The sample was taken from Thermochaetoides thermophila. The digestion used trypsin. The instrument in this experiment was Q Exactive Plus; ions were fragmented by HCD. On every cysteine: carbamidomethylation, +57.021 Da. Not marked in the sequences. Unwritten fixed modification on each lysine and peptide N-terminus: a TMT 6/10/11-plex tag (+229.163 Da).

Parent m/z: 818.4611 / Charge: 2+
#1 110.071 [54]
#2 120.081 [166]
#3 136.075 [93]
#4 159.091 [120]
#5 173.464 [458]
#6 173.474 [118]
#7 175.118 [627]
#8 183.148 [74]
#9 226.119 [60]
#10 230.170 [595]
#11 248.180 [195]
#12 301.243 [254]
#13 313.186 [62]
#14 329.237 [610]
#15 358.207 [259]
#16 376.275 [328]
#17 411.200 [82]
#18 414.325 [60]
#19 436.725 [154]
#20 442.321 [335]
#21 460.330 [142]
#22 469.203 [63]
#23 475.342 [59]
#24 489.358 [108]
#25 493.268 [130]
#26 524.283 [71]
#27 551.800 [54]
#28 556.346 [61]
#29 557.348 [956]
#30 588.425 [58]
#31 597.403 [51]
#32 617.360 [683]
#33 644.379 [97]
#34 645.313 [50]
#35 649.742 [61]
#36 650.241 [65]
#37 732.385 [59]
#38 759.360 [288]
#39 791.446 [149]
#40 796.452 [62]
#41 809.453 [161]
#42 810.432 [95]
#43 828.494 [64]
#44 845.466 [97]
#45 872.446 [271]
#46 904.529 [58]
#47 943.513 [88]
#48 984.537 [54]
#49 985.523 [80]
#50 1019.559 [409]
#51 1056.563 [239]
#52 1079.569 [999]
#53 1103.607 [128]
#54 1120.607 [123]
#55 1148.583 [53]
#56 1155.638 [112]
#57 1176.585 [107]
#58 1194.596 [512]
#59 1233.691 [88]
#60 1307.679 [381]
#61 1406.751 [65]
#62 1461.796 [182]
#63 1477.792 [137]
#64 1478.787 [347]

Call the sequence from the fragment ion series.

At charge 2+, a precursor m/z of 818.4611 gives a neutral mass of 1634.908 Da.

y series, C-terminal end first, starting from the mass of water plus a proton (19.018):
y1 175.118: +156.100 = R
y? 617.360: +442.242 = a stretch of undetermined residues
y? 732.385: +115.025 = D
y? 845.466: +113.081 = L/I
y? 1079.569: +234.103 = a mass that would fit A + Y, or F + S, or H + P
y? 1194.596: +115.027 = tentatively D
y? 1307.679: +113.083 = L/I
Gap from the last y ion to MH+: 328.24 = V with the terminal +229.16

b ions, from the N-terminus, starting at a proton (1.007):
b1 329.237: +328.230 = V with the terminal +229.16
b2 442.321: +113.084 = L/I
b3 557.348: +115.027 = tentatively D
b4 644.379: +87.031 = S
b5 791.446: +147.067 = F
b6 904.529: +113.083 = L/I
b7 1019.559: +115.030 = D
b8 1120.607: +101.048 = T
b9 1233.691: +113.084 = L/I
b11 1461.796: +228.105 = a mass that would fit D + L/I, or E + V, or M + P, or N + N
Interval from the last b ion to the full peptide (MH+ less H2O): 156.11 = R

Together the steps give VL<gap 115.027>SFLDTL<gap 228.105>R, with each open stretch written as its mass. Any L could be I.

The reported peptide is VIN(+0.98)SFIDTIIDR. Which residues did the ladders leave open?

The gap of 115.027 is N(+0.98), calculated 115.027.
The gap of 228.105 is ID, calculated 228.111.
Calculated mass 1634.908 Da; observed 1634.908 Da.

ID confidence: 99%
Annotation: [(120.08, "imm(F)"), (175.12, "y1"), (230.17, "cleaved tag"), (301.24, "a1"), (329.24, "b1"), (414.33, "a2"), (442.32, "b2"), (557.35, "b3"), (617.36, "y5"), (644.38, "b4"), (732.39, "y6"), (791.45, "b5"), (809.45, "parent-18^2"), (845.47, "y7"), (904.53, "b6"), (1019.56, "b7"), (1079.57, "y9"), (1120.61, "b8"), (1176.59, "y10-18"), (1194.60, "y10"), (1233.69, "b9"), (1307.68, "y11"), (1461.80, "b11")]